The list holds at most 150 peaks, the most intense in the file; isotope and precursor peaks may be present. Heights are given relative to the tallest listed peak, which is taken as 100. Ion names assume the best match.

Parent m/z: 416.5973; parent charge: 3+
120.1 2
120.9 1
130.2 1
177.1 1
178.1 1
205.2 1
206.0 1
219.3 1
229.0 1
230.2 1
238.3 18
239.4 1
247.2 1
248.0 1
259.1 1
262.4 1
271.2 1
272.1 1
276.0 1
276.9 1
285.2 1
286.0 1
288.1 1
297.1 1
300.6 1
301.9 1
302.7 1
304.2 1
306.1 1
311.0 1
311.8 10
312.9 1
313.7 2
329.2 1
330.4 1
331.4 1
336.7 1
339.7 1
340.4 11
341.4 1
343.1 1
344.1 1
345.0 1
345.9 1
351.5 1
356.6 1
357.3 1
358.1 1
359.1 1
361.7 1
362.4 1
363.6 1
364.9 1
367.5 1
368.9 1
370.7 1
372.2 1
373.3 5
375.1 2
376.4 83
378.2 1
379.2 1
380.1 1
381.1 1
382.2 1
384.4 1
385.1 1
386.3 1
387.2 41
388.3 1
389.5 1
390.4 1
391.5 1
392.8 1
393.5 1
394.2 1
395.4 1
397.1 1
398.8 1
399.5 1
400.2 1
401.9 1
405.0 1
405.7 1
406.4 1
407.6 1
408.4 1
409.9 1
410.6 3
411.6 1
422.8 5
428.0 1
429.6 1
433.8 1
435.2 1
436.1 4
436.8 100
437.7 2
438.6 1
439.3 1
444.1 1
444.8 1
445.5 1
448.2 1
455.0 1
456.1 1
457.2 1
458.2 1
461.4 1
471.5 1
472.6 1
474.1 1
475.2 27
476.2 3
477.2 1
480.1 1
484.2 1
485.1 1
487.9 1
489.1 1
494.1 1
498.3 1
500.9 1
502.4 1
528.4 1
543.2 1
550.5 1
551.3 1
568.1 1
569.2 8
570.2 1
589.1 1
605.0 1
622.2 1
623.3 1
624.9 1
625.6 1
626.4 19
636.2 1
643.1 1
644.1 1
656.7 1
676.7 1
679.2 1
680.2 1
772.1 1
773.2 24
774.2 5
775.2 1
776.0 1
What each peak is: 120.1 [Imm-F], 238.3 [y2^2], 311.8 [y3^2], 340.4 [y4^2], 376.4 [y1], 387.2 [b5^2], 410.6 [p-H2O^3], 436.1 [y6-H2O^2], 436.8 [b6^2], 475.2 [y2], 476.2 [y2 13C], 569.2 [b3], 570.2 [b3 13C], 626.4 [b4], 773.2 [b5], 774.2 [b5 13C]
Candidate sequences:
1. [+229.1629]-EPLGFVK[+229.1629] (prob. 99%)
Modified residues: a TMT 6/10/11-plex tag on the N-terminus and a TMT 6/10/11-plex tag on K7 | Precursor mass error: +0.8 ppm | Matched intensity: 89% | Backbone bonds with an ion: 4 of 6 | Taxon: Mus musculus

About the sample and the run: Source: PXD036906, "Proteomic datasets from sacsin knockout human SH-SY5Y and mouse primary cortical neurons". Source species: Mus musculus. The study asks how loss of sacsin, the protein mutated in the inherited cerebellar ataxia ARSACS, causes cellular deficits. Sacsin knockout and wild type human SH-SY5Y cells and mouse primary cortical neurons were profiled by proteome, phosphoproteome, kinome and surfaceome analyses. The single run here is a TMT-multiplexed primary neuron proteome search result that combines both genotypes. Protease: trypsin. Fragmentation mode: CID. Low-resolution MS/MS; allow 0.5 m/z on fragment masses.